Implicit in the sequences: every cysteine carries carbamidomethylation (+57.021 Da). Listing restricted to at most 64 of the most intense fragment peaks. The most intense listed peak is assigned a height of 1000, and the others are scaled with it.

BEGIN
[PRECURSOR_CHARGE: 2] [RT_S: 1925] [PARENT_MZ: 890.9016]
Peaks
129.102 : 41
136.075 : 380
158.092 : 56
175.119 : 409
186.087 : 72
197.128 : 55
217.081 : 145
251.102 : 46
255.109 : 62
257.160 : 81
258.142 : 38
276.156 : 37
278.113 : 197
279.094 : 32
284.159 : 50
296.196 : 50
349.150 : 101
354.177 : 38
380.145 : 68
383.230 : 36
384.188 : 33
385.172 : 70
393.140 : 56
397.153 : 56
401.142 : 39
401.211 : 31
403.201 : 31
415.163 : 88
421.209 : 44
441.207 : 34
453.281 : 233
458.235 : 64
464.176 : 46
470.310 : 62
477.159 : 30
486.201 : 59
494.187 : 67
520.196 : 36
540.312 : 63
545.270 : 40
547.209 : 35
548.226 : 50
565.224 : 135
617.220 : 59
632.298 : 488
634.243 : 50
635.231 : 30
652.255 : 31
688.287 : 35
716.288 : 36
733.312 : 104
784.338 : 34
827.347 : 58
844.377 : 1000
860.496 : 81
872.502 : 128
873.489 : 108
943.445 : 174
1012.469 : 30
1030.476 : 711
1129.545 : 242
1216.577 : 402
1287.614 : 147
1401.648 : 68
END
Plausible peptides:
  TDYNASVSVPDSSGPER - 0.99
Formula: C73H113N21O31
Calculated mass: 1779.7911 Da
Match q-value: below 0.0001
Protein: Heterogeneous nuclear ribonucleoprotein K (HNRNPK, P61978)
Measured neutral mass: 1779.789 Da
Assigned peaks: 175.119 is y1+, 401.211 is y3+, 458.235 is y4+, 545.270 is y5+, 632.298 is y6+, 844.377 is y8+, 943.445 is y9+, 1030.476 is y10+, 1129.545 is y11+, 1216.577 is y12+, 1287.614 is y13+, 1401.648 is y14+, 217.081 is b2+, 380.145 is b3+, 494.187 is b4+, 565.224 is b5+, 652.255 is b6+, 158.092 is y1-NH3+, 384.188 is y3-NH3+, 441.207 is y4-NH3+, 827.347 is y8-NH3+, 1012.469 is y10-H2O+, 477.159 is b4-NH3+, 547.209 is b5-H2O+, 634.243 is b6-H2O+, 635.231 is b6-NH3+, 733.312 is b7-H2O+, 186.087 is NA internal, 197.128 is VP internal, 251.102 is DY-CO internal, 258.142 is ASV internal, 278.113 is YN internal, 279.094 is DY internal, 284.159 is SVP internal, 349.150 is YNA internal, 383.230 is VSVP internal, 393.140 is DYN internal, 464.176 is DYNA internal, 136.075 is imm Y

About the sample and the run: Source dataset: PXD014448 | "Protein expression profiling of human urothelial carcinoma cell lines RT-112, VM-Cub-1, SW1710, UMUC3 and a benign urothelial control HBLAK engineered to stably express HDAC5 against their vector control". organism=Homo sapiens. The enzyme used for digestion was trypsin. MS2 spectra: HCD, acquired on Q Exactive.